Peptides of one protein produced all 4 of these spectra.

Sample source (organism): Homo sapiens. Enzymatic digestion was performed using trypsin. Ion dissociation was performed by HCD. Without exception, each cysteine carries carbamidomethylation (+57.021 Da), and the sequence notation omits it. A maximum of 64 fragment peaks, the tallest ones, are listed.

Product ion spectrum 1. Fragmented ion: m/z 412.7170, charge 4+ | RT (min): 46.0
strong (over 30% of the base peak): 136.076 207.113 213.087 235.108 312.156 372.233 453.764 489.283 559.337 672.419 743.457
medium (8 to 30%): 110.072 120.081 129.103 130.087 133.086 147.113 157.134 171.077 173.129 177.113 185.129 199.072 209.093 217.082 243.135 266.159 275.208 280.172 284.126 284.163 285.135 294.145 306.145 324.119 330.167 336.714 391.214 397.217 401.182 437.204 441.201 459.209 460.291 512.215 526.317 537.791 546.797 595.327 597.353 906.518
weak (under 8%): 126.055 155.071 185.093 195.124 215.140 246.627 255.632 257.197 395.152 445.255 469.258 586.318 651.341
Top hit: ESLEPDAYALFHKK (confidence 99%)
Annotated peaks: 110.072 is immonium H; 120.081 is immonium F; 129.103 is y1-18; 130.087 is y1-17; 136.076 is immonium Y; 147.113 is y1; 157.134 is internal-AL-28; 185.093 is internal-PD-28; 185.129 is internal-AL; 199.072 is b2-18; 207.113 is internal-AY-28; 213.087 is internal-PD; 215.140 is internal-LE-28; 217.082 is b2; 235.108 is internal-AY; 243.135 is internal-LE; 257.197 is y2-18; 275.208 is y2; 280.172 is y4(2+); 284.126 is internal-PDA; 285.135 is internal-FH; 306.145 is internal-AYA; 312.156 is b3-18; 330.167 is b3; 336.714 is y5(2+); 372.233 is y6(2+); 397.217 is y10(3+); 441.201 is b4-18; 445.255 is y7-17(2+); 453.764 is y7(2+); 459.209 is b4; 469.258 is internal-ALFH; 489.283 is y8(2+); 526.317 is internal-LFHK; 537.791 is y9-18(2+); 546.797 is y9(2+); 559.337 is y4; 586.318 is y10-18(2+); 595.327 is y10(2+); 672.419 is y5; 743.457 is y6; 906.518 is y7

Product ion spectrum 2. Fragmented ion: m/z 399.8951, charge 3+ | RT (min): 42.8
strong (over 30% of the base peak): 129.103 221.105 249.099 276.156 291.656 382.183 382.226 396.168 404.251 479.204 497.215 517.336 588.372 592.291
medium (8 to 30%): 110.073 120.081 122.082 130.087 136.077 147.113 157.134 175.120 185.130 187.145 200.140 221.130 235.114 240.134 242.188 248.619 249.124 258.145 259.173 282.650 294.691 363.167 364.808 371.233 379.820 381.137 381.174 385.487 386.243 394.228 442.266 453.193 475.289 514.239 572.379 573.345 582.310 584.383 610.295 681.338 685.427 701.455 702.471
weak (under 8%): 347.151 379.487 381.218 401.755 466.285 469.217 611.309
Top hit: [-17.0265]-QHFTIALKEK (confidence 99%)
Annotated peaks: 110.073 is immonium H; 120.081 is immonium F; 129.103 is y1-18; 130.087 is y1-17; 147.113 is y1; 157.134 is internal-IA-28; 185.130 is internal-IA; 221.105 is a2; 221.130 is internal-FT-28; 242.188 is internal-LK; 249.099 is b2; 249.124 is internal-FT; 258.145 is y2-18; 259.173 is y4(2+); 276.156 is y2; 294.691 is y5(2+); 386.243 is y3-18; 396.168 is b3; 401.755 is y7(2+); 404.251 is y3; 442.266 is internal-ALKE; 466.285 is y8-18(2+); 469.217 is a4; 475.289 is y8(2+); 479.204 is b4-18; 497.215 is b4; 517.336 is y4; 588.372 is y5; 592.291 is b5-18; 610.295 is b5; 681.338 is b6; 701.455 is y6

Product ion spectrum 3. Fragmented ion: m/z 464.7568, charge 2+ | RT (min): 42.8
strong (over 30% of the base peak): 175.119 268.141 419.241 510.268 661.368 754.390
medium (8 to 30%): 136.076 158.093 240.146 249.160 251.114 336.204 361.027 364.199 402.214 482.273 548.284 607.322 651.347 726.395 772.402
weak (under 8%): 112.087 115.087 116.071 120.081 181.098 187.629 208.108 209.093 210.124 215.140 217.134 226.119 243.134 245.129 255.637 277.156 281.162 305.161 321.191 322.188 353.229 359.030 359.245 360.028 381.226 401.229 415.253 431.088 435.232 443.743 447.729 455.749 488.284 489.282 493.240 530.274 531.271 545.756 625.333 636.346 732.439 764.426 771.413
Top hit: [-17.0265]-QRLEPFR (confidence 99%)
Annotated peaks: 112.087 is immonium R-17; 120.081 is immonium F; 158.093 is y1-17; 175.119 is y1; 215.140 is internal-LE-28; 217.134 is internal-PF-28; 240.146 is a2; 243.134 is internal-LE; 245.129 is internal-PF; 251.114 is b2-17; 255.637 is b4(2+); 268.141 is b2; 305.161 is y2-17; 322.188 is y2; 353.229 is a3; 364.199 is b3-17; 381.226 is b3; 401.229 is y3-18; 402.214 is y3-17; 419.241 is y3; 455.749 is precursor-18(2+); 482.273 is a4; 493.240 is b4-17; 510.268 is b4; 530.274 is y4-18; 548.284 is y4; 607.322 is b5; 661.368 is y5; 726.395 is a6; 754.390 is b6

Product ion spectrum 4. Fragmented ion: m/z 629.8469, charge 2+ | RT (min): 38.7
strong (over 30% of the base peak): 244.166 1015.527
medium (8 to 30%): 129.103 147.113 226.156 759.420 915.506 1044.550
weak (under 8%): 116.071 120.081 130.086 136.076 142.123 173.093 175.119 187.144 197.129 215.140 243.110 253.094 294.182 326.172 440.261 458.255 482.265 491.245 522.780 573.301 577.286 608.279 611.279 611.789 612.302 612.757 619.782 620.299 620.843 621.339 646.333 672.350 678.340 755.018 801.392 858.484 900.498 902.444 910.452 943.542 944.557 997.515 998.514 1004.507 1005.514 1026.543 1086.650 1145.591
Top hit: LTEGVLMRDPK (confidence 99%)
Annotated peaks: 129.103 is y1-18; 130.086 is y1-17; 147.113 is y1; 187.144 is a2; 197.129 is b2-18; 215.140 is b2; 226.156 is y2-18; 244.166 is y2; 326.172 is b3-18; 458.255 is y8(2+); 482.265 is b5-18; 522.780 is y9(2+); 573.301 is y10(2+); 620.843 is precursor-18(2+); 621.339 is precursor-17(2+); 646.333 is y5; 759.420 is y6; 858.484 is y7; 900.498 is b8; 915.506 is y8; 997.515 is b9-18; 998.514 is b9-18+i; 1015.527 is b9; 1026.543 is y9-18; 1044.550 is y9; 1145.591 is y10

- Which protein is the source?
  E3 ubiquitin-protein ligase RNF31 (RNF31, Q96EP0).

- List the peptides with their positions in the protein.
  QRLEPFR (615-621), QHFTIALKEK (728-737), ESLEPDAYALFHKK (771-784), LTEGVLMRDPK (785-795).

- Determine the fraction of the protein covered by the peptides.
  42 of 1072 residues; coverage 4%.